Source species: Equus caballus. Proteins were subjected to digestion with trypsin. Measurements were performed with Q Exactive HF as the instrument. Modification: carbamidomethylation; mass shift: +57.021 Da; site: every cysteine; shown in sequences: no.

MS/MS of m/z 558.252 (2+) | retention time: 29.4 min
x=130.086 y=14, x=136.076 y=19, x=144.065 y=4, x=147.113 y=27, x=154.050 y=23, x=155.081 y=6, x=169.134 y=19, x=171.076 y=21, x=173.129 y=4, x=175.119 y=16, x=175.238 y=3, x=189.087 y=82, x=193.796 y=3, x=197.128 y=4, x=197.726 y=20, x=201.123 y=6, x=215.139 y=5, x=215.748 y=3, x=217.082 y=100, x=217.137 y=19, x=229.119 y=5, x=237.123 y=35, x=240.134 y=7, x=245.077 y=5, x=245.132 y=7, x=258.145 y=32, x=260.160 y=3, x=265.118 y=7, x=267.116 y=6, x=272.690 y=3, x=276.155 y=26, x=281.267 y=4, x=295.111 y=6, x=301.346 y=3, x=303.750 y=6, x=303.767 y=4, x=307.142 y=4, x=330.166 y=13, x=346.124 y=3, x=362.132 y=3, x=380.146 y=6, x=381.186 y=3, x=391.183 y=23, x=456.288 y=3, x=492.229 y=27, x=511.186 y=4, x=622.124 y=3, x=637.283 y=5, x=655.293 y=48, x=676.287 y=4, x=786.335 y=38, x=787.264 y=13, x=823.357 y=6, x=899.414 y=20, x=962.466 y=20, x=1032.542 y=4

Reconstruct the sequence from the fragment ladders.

Precursor m/z = 558.252, charge = 2+, neutral mass = 1114.489 Da.

The y-ion series, read from the C-terminus, with a start of 19.018 (water plus a proton):
y1 147.113: +128.095 = K
y2 276.155: +129.042 = E
y3 391.183: +115.028 = D
y4 492.229: +101.046 = T
y5 655.293: +163.064 = Y
y6 786.335: +131.042 = M
y7 899.414: +113.079 = L/I
Taking the last y ion from MH+ leaves 216.08 = a gap that may be D + T, or E + S (this step gives no order)

b-ion ladder, read starting at the N-terminus, from a single proton (1.007):
b2 217.082: +216.075 = a gap that may be D + T, or E + S (this step gives no order)
b3 330.166: +113.084 = L/I

What the steps support is [gap 216.075]LMYTDEK; they leave the rest open. Each L may be isoleucine.

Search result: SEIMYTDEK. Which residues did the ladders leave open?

216.075 = SE (calculated 216.075)
Total: 1114.485 Da calculated, 1114.489 Da from the precursor.

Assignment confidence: very strong
Peak assignments: b2 at 217.082, a2 at 189.087, y5 at 655.293, y6 at 786.335, internal YT-28 at 237.123, y2-18 at 258.145, y1 at 147.113, y4 at 492.229, y2 at 276.155, y3 at 391.183, y7 at 899.414, imm. Y at 136.076, internal IM-28 at 217.137, y1-17 at 130.086, b3 at 330.166, internal YT at 265.118, internal IM at 245.132, internal MY at 295.111, internal MY-28 at 267.116, internal YTD at 380.146, internal DE at 245.077, y5-18 at 637.283, internal MYTD at 511.186, internal YTD-18 at 362.132, internal TDE at 346.124